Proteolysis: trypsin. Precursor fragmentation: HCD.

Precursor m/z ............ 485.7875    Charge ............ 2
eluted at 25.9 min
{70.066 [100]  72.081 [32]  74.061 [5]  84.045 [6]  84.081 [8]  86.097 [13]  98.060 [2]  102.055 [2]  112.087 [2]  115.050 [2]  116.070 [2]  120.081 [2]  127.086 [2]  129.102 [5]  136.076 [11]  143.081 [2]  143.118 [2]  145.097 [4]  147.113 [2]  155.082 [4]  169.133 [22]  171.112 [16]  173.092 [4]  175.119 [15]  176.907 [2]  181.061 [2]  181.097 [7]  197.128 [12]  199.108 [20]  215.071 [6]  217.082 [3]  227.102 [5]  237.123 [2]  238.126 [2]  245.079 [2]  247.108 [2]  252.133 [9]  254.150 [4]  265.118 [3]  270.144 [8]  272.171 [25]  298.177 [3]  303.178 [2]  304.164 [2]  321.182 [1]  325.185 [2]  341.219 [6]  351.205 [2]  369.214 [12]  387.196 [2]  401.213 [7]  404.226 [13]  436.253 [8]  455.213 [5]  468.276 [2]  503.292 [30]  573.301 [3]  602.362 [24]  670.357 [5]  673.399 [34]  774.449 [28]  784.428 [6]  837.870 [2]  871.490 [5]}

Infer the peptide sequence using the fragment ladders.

With a charge of 2+, the precursor at m/z 485.7875 amounts to 969.560 Da as a neutral molecule.

From a start of water plus a proton (19.018), the y ions read from the C-terminal end:
y1 175.119: +156.101 = R
y2 303.178: +128.059 = Q
y3 404.226: +101.048 = T
y4 503.292: +99.066 = V
y5 602.362: +99.070 = V
y6 673.399: +71.037 = A
y7 774.449: +101.050 = T
y8 871.490: +97.041 = P
Subtracting the last y ion from MH+: 99.08 = V

b series, read from the N-terminus, starting from a proton (1.007):
b2 197.128: +196.121 = a gap that could be P + V
b3 298.177: +101.049 = T
b4 369.214: +71.037 = A
b5 468.276: +99.062 = V

Assigned peptide VPTAVVTQR, theoretical mass 969.561 Da.

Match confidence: high, 99%
Interpreted peaks: 70.066 [P immonium], 673.399 [y6], 72.081 [V immonium], 503.292 [y4], 774.449 [y7], 602.362 [y5], 169.133 [a2], 199.108 [PT internal], 171.112 [AV internal], 175.119 [y1], 404.226 [y3], 197.128 [b2], 369.214 [b4], 252.133 [PTA-H2O internal], 436.253 [y8²⁺], 270.144 [PTA internal], 181.097 [PT-H2O internal], 341.219 [a4], 84.045 [Q-NH3 immonium], 871.490 [y8], 74.061 [T immonium], 173.092 [TA internal], 155.082 [TA-H2O internal], 145.097 [TA-CO internal], 298.177 [b3], 112.087 [R-NH3 immonium], 303.178 [y2], 468.276 [b5], 351.205 [b4-H2O], 143.118 [AV-CO internal], 387.196 [y3-NH3]